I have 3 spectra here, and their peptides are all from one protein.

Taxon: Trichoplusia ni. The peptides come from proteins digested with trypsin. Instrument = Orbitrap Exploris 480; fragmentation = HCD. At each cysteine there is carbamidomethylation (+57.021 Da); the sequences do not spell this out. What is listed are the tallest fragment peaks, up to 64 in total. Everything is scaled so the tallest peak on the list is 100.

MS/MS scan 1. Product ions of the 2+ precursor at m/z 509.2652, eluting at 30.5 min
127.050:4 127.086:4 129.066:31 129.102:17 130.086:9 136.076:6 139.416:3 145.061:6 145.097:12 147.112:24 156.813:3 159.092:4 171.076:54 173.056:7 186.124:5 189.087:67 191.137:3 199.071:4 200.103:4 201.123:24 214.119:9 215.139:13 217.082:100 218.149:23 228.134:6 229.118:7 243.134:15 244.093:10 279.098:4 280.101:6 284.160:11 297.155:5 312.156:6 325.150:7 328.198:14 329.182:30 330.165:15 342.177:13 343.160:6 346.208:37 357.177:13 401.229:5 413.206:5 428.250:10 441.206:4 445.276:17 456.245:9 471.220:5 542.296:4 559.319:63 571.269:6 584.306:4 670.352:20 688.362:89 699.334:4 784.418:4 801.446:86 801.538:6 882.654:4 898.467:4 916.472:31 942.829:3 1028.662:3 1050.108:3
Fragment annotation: [(129.102, "y1-H2O"), (130.086, "y1-NH3"), (147.112, "y1"), (186.124, "int NV-CO"), (189.087, "a2"), (199.071, "b2-H2O"), (200.103, "int QA"), (201.123, "y2-NH3"), (214.119, "int NV"), (215.139, "int LE-CO"), (217.082, "b2"), (218.149, "y2"), (228.134, "int VQ"), (229.118, "int DL"), (243.134, "int LE"), (244.093, "int EN"), (312.156, "b3-H2O"), (325.150, "int ENV-H2O"), (328.198, "y3-H2O"), (329.182, "y3-NH3"), (330.165, "b3"), (342.177, "int NVQ"), (343.160, "int ENV"), (346.208, "y3"), (357.177, "int LEN"), (401.229, "y7^2"), (428.250, "y4-NH3"), (445.276, "y4"), (456.245, "int LENV"), (471.220, "int ENVQ"), (542.296, "y5-NH3"), (559.319, "y5"), (670.352, "y6-H2O"), (688.362, "y6"), (784.418, "y7-NH3"), (801.446, "y7"), (898.467, "y8-H2O"), (916.472, "y8")]
Best candidate: TDLENVQAK 99%

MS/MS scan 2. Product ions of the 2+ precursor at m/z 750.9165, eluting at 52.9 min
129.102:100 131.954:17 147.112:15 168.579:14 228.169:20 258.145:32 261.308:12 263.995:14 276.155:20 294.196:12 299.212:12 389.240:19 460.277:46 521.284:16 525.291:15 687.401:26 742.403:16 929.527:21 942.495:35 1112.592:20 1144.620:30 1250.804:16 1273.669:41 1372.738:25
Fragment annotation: [(129.102, "y1-H2O"), (147.112, "y1"), (228.169, "b2"), (258.145, "y2-H2O"), (276.155, "y2"), (389.240, "y3"), (460.277, "y4"), (521.284, "b9^2"), (687.401, "y6"), (742.403, "prec-NH3^2"), (929.527, "y8"), (942.495, "b8"), (1112.592, "b10"), (1144.620, "y10"), (1273.669, "y11"), (1372.738, "y12")]
Best candidate: KVESQEIQVALEK 99%

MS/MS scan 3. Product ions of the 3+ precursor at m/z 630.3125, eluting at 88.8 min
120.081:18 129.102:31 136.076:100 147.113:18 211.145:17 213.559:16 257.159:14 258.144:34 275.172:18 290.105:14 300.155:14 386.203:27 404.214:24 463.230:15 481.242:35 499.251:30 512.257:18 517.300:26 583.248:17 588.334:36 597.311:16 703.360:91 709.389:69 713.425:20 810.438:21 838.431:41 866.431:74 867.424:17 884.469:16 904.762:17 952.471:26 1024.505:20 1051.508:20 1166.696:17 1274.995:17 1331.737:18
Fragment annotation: [(129.102, "y1-H2O"), (136.076, "Imm-Y"), (147.113, "y1"), (211.145, "b2"), (257.159, "y2-H2O"), (258.144, "y2-NH3"), (275.172, "y2"), (300.155, "int DAI"), (386.203, "y3-H2O"), (404.214, "y3"), (481.242, "b6-H2O"), (499.251, "b6"), (517.300, "y4"), (588.334, "y5"), (703.360, "y6"), (709.389, "b8"), (810.438, "a9"), (838.431, "b9"), (866.431, "y7"), (952.471, "b10"), (1051.508, "y9")]
Best candidate: LPGGSSPLENAYDAIEQK 98%

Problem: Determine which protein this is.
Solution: Dynein heavy chain, cytoplasmic (LOC113503403, A0A7E5WLB6).